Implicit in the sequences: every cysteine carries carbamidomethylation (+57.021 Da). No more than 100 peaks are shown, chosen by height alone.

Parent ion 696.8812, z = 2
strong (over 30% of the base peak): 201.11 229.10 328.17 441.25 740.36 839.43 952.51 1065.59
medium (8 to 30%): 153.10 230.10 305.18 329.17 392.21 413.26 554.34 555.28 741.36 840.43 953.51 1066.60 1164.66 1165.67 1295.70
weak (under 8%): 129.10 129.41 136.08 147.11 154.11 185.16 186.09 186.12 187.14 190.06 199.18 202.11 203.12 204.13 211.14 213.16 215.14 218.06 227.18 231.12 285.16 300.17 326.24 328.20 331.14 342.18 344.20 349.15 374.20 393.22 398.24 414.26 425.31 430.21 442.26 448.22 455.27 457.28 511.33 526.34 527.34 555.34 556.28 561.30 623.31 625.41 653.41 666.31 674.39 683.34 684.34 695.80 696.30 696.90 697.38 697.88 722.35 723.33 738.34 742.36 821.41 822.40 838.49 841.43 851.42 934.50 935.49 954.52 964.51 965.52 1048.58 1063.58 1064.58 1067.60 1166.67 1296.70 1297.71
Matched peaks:
  147.11 y(1)
  204.13 y(2)
  305.18 y(3)
  392.21 y(4)
  555.28 y(5)
  683.34 y(6)
  740.36 y(7)
  839.43 y(8)
  952.51 y(9)
  1065.59 y(10)
  1164.66 y(11)
  1295.70 y(12)
  229.10 b(2)
  328.17 b(3)
  441.25 b(4)
  554.34 b(5)
  653.41 b(6)
  838.49 b(8)
  129.10 y(1)-18
  186.12 y(2)-18
  374.20 y(4)-18
  666.31 y(6)-17
  722.35 y(7)-18
  723.33 y(7)-17
  821.41 y(8)-18
  822.40 y(8)-17
  934.50 y(9)-18
  201.11 a(2)
  300.17 a(3)
  413.26 a(4)
  526.34 a(5)
  625.41 a(6)
  185.16 VL-28 internal
  186.09 GQ internal
  199.18 LL-28 internal
  203.12 MV-28 internal
  213.16 VL internal
  227.18 LL internal
  231.12 MV internal
  285.16 VGQ internal
  326.24 VLL internal
  344.20 MVL internal
  349.15 GQY internal
  398.24 LVGQ internal
  425.31 VLLV internal
  448.22 VGQY internal
  457.28 MVLL internal
  136.08 imm Y
  202.11 a(2)+i
  230.10 b(2)+i
  329.17 b(3)+i
  393.22 y(4)+i
  414.26 a(4)+i
  442.26 b(4)+i
  527.34 a(5)+i
  555.34 b(5)+i
  556.28 y(5)+i
  684.34 y(6)+i
  741.36 y(7)+i
  742.36 y(7)+2i
  840.43 y(8)+i
  841.43 y(8)+2i
  935.49 y(9)-18+i
  953.51 y(9)+i
  954.52 y(9)+2i
  1066.60 y(10)+i
  1067.60 y(10)+2i
  1165.67 y(11)+i
  1166.67 y(11)+2i
  1296.70 y(12)+i
  1297.71 y(12)+2i
Sequences that fit: {"PMVLLVGQYSTGK": "99%"}
Modifications: none; Chemical formula: C63H105N15O18S; Theoretical neutral mass: 1391.7483 Da; Matched intensity: 88%; Bond coverage: 12 of 12; Precursor neutral mass: 1391.748 Da; Order taken from the database: none

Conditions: The sample material stems from Homo sapiens. Sample details: material: kidney cells; treatment: proteasome inhibitor MG132; dose: 1 mM; time: 16 hours; medium: SILAC DMEM with 10% dialyzed fetal bovine serum; extract: K-ε-GG ubiquitin remnant peptide enrichment; method: SILAC (heavy Arg10/Lys6 vs light), Orbitrap Elite; silac mix: ASB11 overexpression (heavy) vs empty vector (light). Proteolytic enzyme: trypsin. MS/MS fragmentation: HCD.